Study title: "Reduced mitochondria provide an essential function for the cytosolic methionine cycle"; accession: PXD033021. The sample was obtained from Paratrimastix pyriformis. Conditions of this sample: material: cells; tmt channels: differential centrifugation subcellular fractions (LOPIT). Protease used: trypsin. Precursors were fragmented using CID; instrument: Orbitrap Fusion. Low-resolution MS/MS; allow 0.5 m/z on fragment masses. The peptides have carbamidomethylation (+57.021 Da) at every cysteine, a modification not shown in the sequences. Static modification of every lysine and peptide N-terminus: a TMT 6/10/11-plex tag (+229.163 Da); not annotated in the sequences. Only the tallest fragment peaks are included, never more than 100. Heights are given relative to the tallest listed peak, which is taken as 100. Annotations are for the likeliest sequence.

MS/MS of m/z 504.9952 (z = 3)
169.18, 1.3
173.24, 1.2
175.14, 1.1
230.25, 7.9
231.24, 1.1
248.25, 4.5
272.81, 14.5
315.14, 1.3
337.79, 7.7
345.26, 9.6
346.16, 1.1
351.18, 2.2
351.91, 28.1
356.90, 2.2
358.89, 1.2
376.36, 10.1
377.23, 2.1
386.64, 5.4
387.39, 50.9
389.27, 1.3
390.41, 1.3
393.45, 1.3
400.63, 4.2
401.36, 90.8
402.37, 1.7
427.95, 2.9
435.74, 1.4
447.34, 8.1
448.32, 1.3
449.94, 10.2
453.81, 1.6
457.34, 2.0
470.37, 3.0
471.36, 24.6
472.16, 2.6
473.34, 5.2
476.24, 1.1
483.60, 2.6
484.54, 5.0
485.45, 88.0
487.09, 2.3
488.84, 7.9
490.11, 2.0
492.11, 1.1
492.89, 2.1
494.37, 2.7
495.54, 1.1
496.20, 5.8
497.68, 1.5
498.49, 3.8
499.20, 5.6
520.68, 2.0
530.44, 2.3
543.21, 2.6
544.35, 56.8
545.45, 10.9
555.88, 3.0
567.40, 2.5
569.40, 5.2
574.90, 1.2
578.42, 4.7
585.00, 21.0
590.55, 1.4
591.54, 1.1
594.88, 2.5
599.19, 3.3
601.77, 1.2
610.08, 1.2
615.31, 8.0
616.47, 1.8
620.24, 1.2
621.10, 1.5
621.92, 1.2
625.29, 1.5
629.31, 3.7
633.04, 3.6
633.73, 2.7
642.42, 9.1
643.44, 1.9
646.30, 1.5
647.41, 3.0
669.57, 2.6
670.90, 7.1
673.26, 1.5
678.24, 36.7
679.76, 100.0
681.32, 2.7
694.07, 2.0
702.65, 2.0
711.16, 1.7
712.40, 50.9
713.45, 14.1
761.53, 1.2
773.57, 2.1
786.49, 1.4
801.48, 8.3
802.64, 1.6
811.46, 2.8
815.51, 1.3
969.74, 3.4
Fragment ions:
y3(2+): 272.81
b1: 345.26
b2(2+): 351.91
y5(2+): 356.90
y1: 376.36
y1 M+1: 377.23
b3(2+): 401.36
y2: 447.34
y2 M+1: 448.32
b4(2+): 449.94
b5(2+): 485.45
y3: 544.35
y3 M+1: 545.45
b7(2+): 569.40
y7(2+): 585.00
y4: 615.31
y4 M+1: 616.47
y5: 712.40
y5 M+1: 713.45
a3: 773.57
b3: 801.48
b3 M+1: 802.64
y6: 811.46
b5: 969.74
Match: N[Deamidated]KVPAPAK
Estimated probability: 99%
PTMs: deamidation on N1 | Error: -0.4 ppm | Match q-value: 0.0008 | Organism: Paratrimastix pyriformis | Precursor neutral mass: 1511.964 Da